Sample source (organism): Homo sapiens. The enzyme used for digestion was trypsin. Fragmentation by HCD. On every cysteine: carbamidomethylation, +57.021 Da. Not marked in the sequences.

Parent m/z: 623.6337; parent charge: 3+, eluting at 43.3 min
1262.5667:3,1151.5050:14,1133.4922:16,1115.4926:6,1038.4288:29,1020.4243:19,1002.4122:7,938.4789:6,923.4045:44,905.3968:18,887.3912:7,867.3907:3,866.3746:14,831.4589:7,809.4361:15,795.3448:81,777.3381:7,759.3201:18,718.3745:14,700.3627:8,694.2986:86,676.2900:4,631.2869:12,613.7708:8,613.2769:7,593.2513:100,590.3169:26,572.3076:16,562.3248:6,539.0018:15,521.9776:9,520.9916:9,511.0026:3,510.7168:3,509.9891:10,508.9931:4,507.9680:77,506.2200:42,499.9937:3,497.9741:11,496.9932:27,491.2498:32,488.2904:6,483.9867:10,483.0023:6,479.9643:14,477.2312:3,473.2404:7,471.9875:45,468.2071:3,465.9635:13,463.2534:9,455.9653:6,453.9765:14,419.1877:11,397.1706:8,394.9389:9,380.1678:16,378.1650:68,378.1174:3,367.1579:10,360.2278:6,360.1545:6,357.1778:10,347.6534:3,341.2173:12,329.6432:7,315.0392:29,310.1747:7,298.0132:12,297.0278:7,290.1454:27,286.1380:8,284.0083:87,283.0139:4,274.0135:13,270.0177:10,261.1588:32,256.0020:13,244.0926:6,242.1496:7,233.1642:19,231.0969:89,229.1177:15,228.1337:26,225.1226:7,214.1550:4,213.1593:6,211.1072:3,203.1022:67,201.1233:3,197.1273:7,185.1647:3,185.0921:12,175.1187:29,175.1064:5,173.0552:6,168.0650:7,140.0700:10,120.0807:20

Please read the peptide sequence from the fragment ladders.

The precursor is at m/z 623.6337, its charge is 3+, and its neutral mass is 1867.879 Da.

From the C-terminus, the y series, with water plus one proton (19.018) as its origin:
y1 175.1187: +156.1009 = R
y2 290.1454: +115.0267 = D
y3 419.1877: +129.0423 = E
y4 506.2200: +87.0323 = S
y5 593.2513: +87.0313 = S
y6 694.2986: +101.0473 = T
y7 795.3448: +101.0462 = T
y8 866.3746: +71.0298 = A
y9 923.4045: +57.0299 = G
y10 1038.4288: +115.0243 = D
y11 1151.5050: +113.0762 = L/I
Beyond the last y ion, up to the whole peptide (MH+): 717.38 = a gap of unknown composition

b ions: N-terminus first, starting mass one proton (1.007):
b2 231.0969: +230.0896 = perhaps E + T, or M + V (order unknown)
b3 378.1650: +147.0681 = F
b4 491.2498: +113.0848 = L/I
b5 590.3169: +99.0671 = V
b6 718.3745: +128.0576 = Q
b7 831.4589: +113.0844 = L/I

Result: {230.0896}FLVQLDGATTSSEDR, incomplete where a mass is shown. L is written for L/I.

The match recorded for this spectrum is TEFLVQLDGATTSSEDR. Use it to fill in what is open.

The gap of 230.0896 is TE, calculated 230.090.
Whole peptide: calculated 1867.880 Da, measured 1867.879.

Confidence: 0.99
Fragment annotation:
m/z 120.0807: F immonium
m/z 173.0552: int. DG
m/z 175.1187: y1
m/z 185.1647: int. LV-CO
m/z 201.1233: int. LD-CO
m/z 203.1022: a2
m/z 213.1593: int. LV
m/z 214.1550: int. QL-CO
m/z 228.1337: int. VQ
m/z 229.1177: int. LD
m/z 231.0969: b2
m/z 233.1642: int. FL-CO
m/z 242.1496: int. QL
m/z 244.0926: int. DGA
m/z 261.1588: int. FL
m/z 286.1380: int. LDG
m/z 290.1454: y2
m/z 341.2173: int. LVQ
m/z 347.6534: y6++
m/z 357.1778: int. QLD
m/z 360.1545: b3-H2O
m/z 360.2278: int. FLV
m/z 378.1650: b3
m/z 419.1877: y3
m/z 463.2534: a4
m/z 473.2404: b4-H2O
m/z 491.2498: b4
m/z 506.2200: y4
m/z 510.7168: y10-H2O++
m/z 562.3248: a5
m/z 572.3076: b5-H2O
m/z 590.3169: b5
m/z 593.2513: y5
m/z 631.2869: y12-H2O++
m/z 676.2900: y6-H2O
m/z 694.2986: y6
m/z 700.3627: b6-H2O
m/z 718.3745: b6
m/z 777.3381: y7-H2O
m/z 795.3448: y7
m/z 831.4589: b7
m/z 866.3746: y8
m/z 905.3968: y9-H2O
m/z 923.4045: y9
m/z 1020.4243: y10-H2O
m/z 1038.4288: y10
m/z 1151.5050: y11